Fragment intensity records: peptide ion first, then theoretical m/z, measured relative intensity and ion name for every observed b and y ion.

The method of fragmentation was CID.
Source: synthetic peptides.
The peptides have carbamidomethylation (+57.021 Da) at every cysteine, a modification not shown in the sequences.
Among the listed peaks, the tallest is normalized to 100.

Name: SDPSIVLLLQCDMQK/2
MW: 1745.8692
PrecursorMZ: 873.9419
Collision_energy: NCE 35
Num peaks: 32
275.171 2 y2
300.119 1 b3
387.151 3 b4
406.212 10 y3
500.235 14 b5
518.252 1 y8++
521.239 20 y4
574.794 1 y9++
599.304 24 b6
624.328 1 y10++
680.870 1 y11++
681.269 66 y5
712.388 39 b7
724.386 1 y12++
772.912 58 y13++
809.328 100 y6
825.472 88 b8
830.426 7 y14++
922.412 93 y7
938.556 91 b9
1035.496 56 y8
1066.614 30 b10
1148.580 56 y9
1226.645 23 b11
1247.649 52 y10
1341.672 12 b12
1360.733 3 y11
1447.765 1 y12
1472.712 15 b13
1544.818 1 y13
1600.771 25 b14
1659.844 1 y14

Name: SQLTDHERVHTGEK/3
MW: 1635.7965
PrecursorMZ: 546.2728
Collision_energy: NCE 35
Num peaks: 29
167.092 1 y3++
216.098 13 b2
276.155 1 y2
286.145 1 y5++
329.182 3 b3
333.177 1 y3
406.183 1 b7++
413.730 1 y7++
430.230 1 b4
434.225 2 y4
478.251 1 y8++
484.233 1 b8++
546.781 1 y9++
571.283 1 y5
602.297 1 b10++
604.294 5 y10++
652.821 1 b11++
654.818 21 y11++
670.352 1 y6
681.331 1 b12++
682.315 1 b6
711.360 100 y12++
745.853 9 b13++
775.390 1 y13++
811.358 1 b7
826.453 1 y7
955.496 1 y8
1066.528 1 b9
1092.554 1 y9

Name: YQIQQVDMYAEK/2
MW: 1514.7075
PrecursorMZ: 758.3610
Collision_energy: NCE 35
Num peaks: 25
276.155 5 y2
292.129 53 b2
347.193 13 y3
405.213 19 b3
428.199 1 y7++
492.229 1 y8++
510.256 18 y4
533.272 9 b4
556.258 2 y9++
612.800 9 y10++
641.296 22 y5
661.330 11 b5
676.829 6 y11++
756.323 1 y6
760.399 1 b6
855.392 38 y7
875.426 8 b7
983.450 55 y8
1006.466 8 b8
1111.509 69 y9
1169.530 10 b9
1224.593 100 y10
1240.567 5 b10
1352.651 1 y11
1369.609 6 b11

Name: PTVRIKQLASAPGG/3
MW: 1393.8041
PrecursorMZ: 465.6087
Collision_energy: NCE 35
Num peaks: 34
133.061 1 y2
199.108 1 b2
227.642 1 b4++
230.114 46 y3
284.184 1 b5++
298.176 1 b3
301.151 2 y4
348.232 1 b6++
388.183 5 y5
412.261 1 b7++
414.732 1 y9++
454.277 2 b4
459.220 1 y6
468.803 1 b8++
471.274 1 y10++
504.322 6 b9++
547.838 5 b10++
549.325 1 y11++
567.361 3 b5
572.304 1 y7
583.356 100 b11++
598.859 2 y12++
631.883 1 b12++
649.383 3 y13++
660.393 22 b13++
695.456 1 b6
700.362 1 y8
823.515 1 b7
828.457 1 y9
936.599 1 b8
941.541 1 y10
1007.636 1 b9
1094.668 1 b10
1097.643 1 y11